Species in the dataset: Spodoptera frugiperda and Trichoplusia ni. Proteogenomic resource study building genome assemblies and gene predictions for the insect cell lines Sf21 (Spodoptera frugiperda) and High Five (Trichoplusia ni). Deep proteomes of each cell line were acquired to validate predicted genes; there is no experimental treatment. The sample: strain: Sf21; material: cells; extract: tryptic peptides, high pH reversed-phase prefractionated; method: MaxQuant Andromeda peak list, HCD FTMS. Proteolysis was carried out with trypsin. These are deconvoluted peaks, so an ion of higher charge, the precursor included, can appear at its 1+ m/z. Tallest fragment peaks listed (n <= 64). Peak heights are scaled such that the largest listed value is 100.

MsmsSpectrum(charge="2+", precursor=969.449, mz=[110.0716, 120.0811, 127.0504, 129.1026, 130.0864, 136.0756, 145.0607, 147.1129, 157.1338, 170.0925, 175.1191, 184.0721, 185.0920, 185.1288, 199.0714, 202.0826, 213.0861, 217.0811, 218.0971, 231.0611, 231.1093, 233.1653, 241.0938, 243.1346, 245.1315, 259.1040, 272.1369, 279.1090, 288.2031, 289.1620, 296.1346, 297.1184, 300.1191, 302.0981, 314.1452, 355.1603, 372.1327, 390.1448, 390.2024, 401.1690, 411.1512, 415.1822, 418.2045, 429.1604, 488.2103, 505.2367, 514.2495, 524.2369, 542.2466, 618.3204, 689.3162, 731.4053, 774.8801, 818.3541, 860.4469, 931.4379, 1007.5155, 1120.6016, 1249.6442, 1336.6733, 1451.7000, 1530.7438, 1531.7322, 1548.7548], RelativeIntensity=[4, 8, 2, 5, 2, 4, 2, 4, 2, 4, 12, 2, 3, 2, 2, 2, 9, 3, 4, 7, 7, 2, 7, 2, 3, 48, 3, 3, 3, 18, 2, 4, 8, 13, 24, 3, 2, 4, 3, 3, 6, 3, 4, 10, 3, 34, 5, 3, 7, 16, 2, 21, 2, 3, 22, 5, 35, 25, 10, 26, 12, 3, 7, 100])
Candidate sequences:
1. GSNMPDSELFELISENR, 99%
Chemical formula: C81H128N22O31S
Calculated monoisotopic mass: 1936.8837 Da
Share of listed intensity explained: 80%
Bond coverage: 15 of 16
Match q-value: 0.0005
Order not shown by the fragments: G1-S2
What each peak is: 1548.7548 [y13], 259.1040 [b3], 1007.5155 [y8], 505.2367 [y4], 1336.6733 [y11], 1120.6016 [y9], 860.4469 [y7], 731.4053 [y6], 289.1620 [y2], 618.3204 [y5], 1451.7000 [y12], 175.1191 [y1], 1249.6442 [y10], 429.1604 [internal-PDSE], 213.0861 [internal-PD], 120.0811 [imm F], 300.1191 [internal-PDS], 231.1093 [a3], 241.0938 [b3-H2O], 1531.7322 [y13-NH3], 542.2466 [internal-PDSEL], 418.2045 [y3], 390.1448 [b4], 185.0920 [internal-PD-CO], 217.0811 [internal-SE], 272.1369 [y2-NH3], 390.2024 [internal-ELF], 1530.7438 [y13-H2O], 488.2103 [y4-NH3], 689.3162 [internal-PDSELF], 184.0721 [internal-SN-H2O], 243.1346 [internal-EL], 145.0607 [b2], 202.0826 [internal-SN], 774.8801 [y13^2+], 127.0504 [b2-H2O], 199.0714 [internal-SE-H2O], 372.1327 [b4-H2O]